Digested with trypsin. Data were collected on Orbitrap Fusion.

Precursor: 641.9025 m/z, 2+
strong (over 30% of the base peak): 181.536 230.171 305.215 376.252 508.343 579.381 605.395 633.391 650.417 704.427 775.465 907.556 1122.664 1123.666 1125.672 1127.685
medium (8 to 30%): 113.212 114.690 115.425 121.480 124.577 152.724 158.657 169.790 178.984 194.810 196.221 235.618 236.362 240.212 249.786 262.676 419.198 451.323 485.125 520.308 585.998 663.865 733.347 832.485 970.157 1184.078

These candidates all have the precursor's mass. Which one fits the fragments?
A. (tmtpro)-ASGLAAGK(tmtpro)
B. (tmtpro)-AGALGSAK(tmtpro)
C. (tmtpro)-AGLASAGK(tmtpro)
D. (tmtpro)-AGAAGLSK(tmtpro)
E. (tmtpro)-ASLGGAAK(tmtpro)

(tmtpro)-ASGLAAGK(tmtpro), option A.

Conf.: firm
Matched peaks: 305.215 [tag ion], 376.252 [b1], 451.323 [y1], 508.343 [y2], 520.308 [b3], 579.381 [y3], 605.395 [a4], 633.391 [b4], 650.417 [y4], 704.427 [b5], 775.465 [b6], 832.485 [b7], 907.556 [y7]